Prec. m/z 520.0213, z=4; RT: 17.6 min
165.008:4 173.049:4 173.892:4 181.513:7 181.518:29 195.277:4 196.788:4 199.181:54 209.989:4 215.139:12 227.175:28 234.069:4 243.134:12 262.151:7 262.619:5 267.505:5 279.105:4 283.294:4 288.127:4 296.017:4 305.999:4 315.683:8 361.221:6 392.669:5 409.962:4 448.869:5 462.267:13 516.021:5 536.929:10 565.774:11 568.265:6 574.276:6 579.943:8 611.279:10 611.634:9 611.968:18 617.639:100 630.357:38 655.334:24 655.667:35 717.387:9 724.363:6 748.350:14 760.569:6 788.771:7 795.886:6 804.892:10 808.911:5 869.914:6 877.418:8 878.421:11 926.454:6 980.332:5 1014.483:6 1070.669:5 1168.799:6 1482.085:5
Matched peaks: a2+ = 199.181, int. LE-CO = 215.139, b2+ = 227.175, int. LE = 243.134, y2+ = 262.151, y6++ = 315.683, y3+ = 361.221, y4+ = 462.267, y14+++ = 536.929, y15+++ = 579.943, y16+++ = 617.639, y6+ = 630.357, y17+++ = 655.334, y17+++ isotope = 655.667, y7+ = 717.387, b12++ = 724.363, y13++ = 748.350, y14-H2O++ = 795.886, y14++ = 804.892, y8+ = 877.418, y9+ = 1014.483
Matches:
  LLLEINHMVHC[Carbamidomethyl]SPATVSR	very strong
Modified residues: carbamidomethylation on C11 | Cleavages seen: 12 of 17 | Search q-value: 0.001 | Order not fixed by the main ion series: N6-V9, P13-A14, S17-R18

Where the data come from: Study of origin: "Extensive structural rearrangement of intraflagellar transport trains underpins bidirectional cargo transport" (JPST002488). Sampled organism(s): Chlamydomonas reinhardtii. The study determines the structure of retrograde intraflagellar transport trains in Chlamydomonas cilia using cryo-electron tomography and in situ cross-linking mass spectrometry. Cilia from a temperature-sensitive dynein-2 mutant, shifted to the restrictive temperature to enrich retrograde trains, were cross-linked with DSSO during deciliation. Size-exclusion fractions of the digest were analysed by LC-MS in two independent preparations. Recorded for this sample: strain: CC-4422 (dhc1b-3, mt+); genotype: dhc1b-3 temperature-sensitive dynein-2 heavy chain mutant; material: cilia; treatment: 34 °C for 10 hours, in situ DSSO cross-linking; medium: Tris-acetate-phosphate (TAP); extract: DSSO cross-linked peptides, size exclusion chromatography fraction; fraction: SEC B2. The proteins had been digested by trypsin. Spectrometer: Orbitrap Eclipse.